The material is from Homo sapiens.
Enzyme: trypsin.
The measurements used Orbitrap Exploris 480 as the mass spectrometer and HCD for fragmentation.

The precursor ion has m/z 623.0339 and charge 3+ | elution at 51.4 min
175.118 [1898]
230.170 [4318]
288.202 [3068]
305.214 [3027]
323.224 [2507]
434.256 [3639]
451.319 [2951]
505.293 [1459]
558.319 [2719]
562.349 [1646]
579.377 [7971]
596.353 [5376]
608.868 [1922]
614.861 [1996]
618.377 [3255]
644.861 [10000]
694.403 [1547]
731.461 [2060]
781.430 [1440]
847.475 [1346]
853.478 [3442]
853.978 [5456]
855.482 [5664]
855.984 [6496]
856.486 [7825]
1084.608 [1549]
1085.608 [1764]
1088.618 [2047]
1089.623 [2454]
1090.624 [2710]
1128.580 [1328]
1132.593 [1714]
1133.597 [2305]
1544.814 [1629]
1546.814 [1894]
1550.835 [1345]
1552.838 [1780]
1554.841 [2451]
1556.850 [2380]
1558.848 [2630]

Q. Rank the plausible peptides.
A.
1. (tmtpro)-EALLQASRDQK(tmtpro) (confidence 0.99)

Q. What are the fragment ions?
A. 451.319: y1, 579.377: y2, 694.403: y3, 434.256: b1, 505.293: b2, 618.377: b3, 731.461: b4, 644.861: b9++, 562.349: y2-NH3, 305.214: cleaved tag

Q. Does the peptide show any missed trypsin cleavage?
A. 1 missed, following R8.